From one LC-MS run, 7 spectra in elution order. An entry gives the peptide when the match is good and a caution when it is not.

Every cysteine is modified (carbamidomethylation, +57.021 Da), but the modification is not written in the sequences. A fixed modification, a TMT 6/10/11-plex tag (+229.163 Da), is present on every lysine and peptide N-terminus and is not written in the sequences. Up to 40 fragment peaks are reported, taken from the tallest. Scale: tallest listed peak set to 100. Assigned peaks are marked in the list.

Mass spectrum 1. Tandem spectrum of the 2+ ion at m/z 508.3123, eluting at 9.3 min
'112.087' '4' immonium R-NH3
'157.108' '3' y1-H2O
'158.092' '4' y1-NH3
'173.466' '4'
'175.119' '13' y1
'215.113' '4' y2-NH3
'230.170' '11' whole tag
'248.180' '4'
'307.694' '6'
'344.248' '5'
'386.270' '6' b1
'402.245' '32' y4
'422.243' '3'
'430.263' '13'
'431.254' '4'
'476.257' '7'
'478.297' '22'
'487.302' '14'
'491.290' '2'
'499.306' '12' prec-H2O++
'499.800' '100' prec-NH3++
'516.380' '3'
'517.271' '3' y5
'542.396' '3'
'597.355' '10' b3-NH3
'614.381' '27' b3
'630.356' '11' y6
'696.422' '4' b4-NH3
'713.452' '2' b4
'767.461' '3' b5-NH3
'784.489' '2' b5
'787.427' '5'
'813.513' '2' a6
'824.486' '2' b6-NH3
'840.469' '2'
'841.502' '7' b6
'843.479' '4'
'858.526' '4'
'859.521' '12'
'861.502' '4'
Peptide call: RLDVAGR
Confidence in the match: firm, 99%
Close rivals: nothing close

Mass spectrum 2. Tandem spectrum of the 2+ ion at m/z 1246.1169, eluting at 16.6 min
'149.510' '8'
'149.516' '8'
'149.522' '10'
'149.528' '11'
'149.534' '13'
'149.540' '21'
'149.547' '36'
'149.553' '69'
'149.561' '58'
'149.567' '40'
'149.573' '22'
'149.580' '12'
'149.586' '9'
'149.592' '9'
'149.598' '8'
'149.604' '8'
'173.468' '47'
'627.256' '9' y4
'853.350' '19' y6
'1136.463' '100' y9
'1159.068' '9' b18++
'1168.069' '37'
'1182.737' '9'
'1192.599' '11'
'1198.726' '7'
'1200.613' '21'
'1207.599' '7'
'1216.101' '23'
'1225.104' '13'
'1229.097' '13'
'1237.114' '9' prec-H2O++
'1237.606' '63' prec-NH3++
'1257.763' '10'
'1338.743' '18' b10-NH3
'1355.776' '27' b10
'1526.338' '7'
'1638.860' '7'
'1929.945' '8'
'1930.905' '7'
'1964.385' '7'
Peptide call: ILNRPGGFRDPGEPEEYCR
Confidence in the match: tentative, 60%
Close rivals: nothing close

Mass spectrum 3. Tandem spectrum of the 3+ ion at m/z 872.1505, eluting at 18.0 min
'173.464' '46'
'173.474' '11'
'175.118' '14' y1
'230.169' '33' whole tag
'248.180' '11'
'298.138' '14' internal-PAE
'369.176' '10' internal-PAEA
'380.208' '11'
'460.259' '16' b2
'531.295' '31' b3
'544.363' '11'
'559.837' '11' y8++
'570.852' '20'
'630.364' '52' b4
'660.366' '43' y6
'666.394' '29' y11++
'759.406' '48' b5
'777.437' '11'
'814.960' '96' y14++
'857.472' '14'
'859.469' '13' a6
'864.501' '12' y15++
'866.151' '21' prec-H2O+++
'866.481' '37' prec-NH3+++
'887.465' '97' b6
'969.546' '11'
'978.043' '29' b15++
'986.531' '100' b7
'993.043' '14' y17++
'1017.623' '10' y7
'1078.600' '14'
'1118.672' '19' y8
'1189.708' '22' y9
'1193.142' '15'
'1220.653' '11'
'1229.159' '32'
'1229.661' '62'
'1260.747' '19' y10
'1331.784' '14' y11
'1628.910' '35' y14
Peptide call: TEAVEQVPAEAAATKPSTLSR
Confidence in the match: firm, 99%
Close rivals: nothing close

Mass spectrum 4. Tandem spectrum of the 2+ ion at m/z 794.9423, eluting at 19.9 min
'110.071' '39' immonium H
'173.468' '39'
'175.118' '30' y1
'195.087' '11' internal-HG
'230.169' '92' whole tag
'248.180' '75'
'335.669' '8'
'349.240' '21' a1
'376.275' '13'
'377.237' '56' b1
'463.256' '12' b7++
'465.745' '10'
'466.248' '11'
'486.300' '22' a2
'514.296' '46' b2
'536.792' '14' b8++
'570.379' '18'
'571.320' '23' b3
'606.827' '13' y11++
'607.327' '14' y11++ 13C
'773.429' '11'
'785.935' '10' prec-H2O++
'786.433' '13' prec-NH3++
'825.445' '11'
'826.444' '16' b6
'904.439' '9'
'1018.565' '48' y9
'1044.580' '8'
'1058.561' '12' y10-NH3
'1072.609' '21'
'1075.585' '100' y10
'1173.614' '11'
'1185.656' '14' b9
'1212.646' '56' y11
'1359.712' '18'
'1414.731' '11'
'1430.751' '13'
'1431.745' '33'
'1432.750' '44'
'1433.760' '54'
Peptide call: FHGPGTVFIQTR
Confidence in the match: firm, 99%
Close rivals: nothing close

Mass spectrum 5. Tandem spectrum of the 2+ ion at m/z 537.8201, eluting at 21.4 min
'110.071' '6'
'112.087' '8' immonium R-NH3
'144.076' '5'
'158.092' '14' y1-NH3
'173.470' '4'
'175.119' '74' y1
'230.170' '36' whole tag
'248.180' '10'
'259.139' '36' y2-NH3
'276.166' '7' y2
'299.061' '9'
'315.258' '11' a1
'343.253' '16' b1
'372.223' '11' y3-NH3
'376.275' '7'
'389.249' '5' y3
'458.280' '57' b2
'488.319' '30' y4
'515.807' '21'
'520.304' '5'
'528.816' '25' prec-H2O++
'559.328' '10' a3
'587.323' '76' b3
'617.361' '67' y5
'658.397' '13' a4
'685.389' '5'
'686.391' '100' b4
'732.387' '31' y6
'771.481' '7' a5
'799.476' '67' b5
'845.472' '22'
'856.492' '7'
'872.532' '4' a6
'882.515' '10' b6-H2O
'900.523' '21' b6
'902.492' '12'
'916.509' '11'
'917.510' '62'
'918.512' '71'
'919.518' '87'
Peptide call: LDEVLTR
Confidence in the match: firm, 99%
Close rivals: nothing close

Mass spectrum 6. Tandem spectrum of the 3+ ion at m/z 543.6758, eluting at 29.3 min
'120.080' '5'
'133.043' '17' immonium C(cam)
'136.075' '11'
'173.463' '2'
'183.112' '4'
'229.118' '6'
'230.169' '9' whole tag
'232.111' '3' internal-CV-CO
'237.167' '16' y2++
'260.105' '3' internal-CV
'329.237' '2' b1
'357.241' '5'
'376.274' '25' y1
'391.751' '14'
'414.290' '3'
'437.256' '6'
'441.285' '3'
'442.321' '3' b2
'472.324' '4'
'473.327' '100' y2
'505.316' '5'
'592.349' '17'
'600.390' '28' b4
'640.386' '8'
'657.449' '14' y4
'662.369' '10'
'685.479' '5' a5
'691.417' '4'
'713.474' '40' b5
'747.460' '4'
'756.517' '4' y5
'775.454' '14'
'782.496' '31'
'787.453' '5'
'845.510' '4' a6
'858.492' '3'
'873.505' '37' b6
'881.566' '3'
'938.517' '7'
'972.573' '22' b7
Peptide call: VLTGICVLAPK
Confidence in the match: firm, 99%
Close rivals: nothing close

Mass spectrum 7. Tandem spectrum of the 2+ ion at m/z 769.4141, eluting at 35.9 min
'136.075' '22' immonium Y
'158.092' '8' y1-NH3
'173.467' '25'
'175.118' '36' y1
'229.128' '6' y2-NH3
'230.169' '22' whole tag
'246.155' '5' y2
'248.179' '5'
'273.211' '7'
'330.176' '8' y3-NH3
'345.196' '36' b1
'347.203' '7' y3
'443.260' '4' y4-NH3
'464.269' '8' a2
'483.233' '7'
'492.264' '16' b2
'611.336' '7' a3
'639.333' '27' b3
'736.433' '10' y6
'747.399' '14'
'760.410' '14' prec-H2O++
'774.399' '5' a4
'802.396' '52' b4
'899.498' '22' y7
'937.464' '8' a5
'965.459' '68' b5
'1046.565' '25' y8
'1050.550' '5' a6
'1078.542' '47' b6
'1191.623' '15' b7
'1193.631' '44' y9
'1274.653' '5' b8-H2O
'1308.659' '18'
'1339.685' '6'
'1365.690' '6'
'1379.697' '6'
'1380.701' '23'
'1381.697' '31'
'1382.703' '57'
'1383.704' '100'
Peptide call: DFFYYLLTAR
Confidence in the match: firm, 99%
Close rivals: nothing close

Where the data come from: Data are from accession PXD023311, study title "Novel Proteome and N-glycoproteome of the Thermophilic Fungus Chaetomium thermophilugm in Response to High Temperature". Source organism: Thermochaetoides thermophila. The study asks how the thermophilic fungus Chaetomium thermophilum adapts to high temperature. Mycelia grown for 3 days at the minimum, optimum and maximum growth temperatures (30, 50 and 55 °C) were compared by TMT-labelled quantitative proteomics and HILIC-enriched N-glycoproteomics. Sample conditions: strain: CGMCC 3.17990; material: mycelium; medium: CCM medium; time: 3 days growth; temperature: 30, 50 and 55 °C mixed in one TMT set; fraction: 17. Cleaved with trypsin. The measurements used Q Exactive Plus as the mass spectrometer and HCD for fragmentation.